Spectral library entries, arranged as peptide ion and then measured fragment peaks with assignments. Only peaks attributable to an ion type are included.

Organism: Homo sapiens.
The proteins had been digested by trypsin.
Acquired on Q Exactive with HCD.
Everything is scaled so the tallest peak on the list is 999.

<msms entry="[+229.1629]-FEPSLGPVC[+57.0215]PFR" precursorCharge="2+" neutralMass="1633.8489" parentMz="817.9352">
<mz>120.081 133.043 175.120 230.171 349.245 377.240 402.215 419.240 478.288 506.283 562.248 690.368 775.403 803.451 809.431 832.414 860.470 945.499 1032.530 1056.598 1129.587 1216.629 1258.633</mz>
<rel_int>120 43 136 999 100 171 101 67 161 299 50 74 110 53 38 74 146 46 38 50 379 38 93</rel_int>
<label>"imm F" "imm C(cam)" "y1" "intact tag" "a1" "b1" "y3-NH3" "y3" "a2" "b2" "y4-NH3" "b4" "y6" "b5" "parent-NH3++" "y7" "b6" "y8" "y9" "b8" "y10" "b9" "y11"</label>
</msms>
Conf.: almost certain